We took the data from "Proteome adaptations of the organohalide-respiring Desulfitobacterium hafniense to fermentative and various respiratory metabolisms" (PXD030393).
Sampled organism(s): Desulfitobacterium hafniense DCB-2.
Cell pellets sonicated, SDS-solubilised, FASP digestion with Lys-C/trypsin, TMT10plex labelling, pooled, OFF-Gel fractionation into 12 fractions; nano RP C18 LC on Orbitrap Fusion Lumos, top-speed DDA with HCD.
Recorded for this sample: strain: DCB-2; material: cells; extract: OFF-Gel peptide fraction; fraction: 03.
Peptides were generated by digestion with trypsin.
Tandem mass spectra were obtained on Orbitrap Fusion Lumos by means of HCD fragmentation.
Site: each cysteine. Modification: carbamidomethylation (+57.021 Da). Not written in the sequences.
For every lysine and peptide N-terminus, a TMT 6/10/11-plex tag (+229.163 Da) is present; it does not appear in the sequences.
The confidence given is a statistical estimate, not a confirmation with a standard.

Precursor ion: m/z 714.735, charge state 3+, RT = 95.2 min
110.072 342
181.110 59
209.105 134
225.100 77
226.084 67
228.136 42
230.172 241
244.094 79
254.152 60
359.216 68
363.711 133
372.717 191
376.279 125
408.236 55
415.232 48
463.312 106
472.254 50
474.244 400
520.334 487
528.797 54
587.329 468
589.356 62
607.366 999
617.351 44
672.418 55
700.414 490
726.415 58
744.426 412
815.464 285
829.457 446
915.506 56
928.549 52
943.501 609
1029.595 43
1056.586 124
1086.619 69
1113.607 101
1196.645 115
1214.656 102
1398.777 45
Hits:
  EDLIENIGTIAHSGSK	99%
Elemental formula: C87[13C]8H158N22[15N]2O31; Calculated mass: 2141.1734 Da; Backbone bonds with an ion: 15 of 15; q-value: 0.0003; Order not fixed by the main ion series: none
Explained peaks: 607.366 -> y4; 943.501 -> b6; 700.414 -> b4; 520.334 -> y3; 587.329 -> b3; 829.457 -> b5; 744.426 -> y5; 474.244 -> b2; 110.072 -> imm H; 815.464 -> y6; 230.172 -> tag ion; 372.717 -> y5^2+; 209.105 -> int. AH; 363.711 -> y5-18^2+; 376.279 -> y1; 1056.586 -> b7; 1196.645 -> b9-18; 463.312 -> y2; 1214.656 -> b9; 1113.607 -> b8; 244.094 -> int. EN; 225.100 -> int. HS; 1086.619 -> y9; 359.216 -> b1; 226.084 -> int. EN-18; 589.356 -> y4-18; 181.110 -> int. AH-28; 726.415 -> y5-18; 915.506 -> a6; 672.418 -> a4; 408.236 -> y6^2+; 928.549 -> y7; 1398.777 -> b11; 1029.595 -> y8; 228.136 -> int. NI